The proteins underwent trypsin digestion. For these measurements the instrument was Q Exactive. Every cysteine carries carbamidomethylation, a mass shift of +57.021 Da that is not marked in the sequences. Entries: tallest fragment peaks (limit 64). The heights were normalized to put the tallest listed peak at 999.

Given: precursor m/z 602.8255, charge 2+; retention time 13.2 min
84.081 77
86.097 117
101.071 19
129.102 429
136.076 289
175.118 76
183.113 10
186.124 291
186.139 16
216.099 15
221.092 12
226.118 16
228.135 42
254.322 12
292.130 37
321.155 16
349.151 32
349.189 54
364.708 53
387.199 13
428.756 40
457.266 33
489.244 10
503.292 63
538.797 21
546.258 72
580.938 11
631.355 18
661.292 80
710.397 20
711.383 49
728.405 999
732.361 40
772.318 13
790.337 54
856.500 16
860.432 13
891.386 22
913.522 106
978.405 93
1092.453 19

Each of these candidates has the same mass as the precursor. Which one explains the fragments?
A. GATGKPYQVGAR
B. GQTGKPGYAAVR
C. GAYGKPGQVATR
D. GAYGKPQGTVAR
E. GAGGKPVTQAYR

D fits best. Match counts for b and y ions: 2 for A, 2 for B, 11 for C, 13 for D and 2 for E.

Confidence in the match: 99%
Peaks accounted for: 175.118 (y1) | 503.292 (y5) | 631.355 (y6) | 728.405 (y7) | 364.708 (y7²⁺) | 856.500 (y8) | 428.756 (y8²⁺) | 913.522 (y9) | 457.266 (y9²⁺) | 538.797 (y10²⁺) | 292.130 (b3) | 349.151 (b4) | 860.432 (b9) | 710.397 (y7-H2O) | 711.383 (y7-NH3) | 101.071 (a2) | 321.155 (a4) | 186.124 (int. GK) | 221.092 (int. YG) | 226.118 (int. PQ) | 349.189 (int. YGK) | 84.081 (imm K-NH3) | 136.076 (imm Y)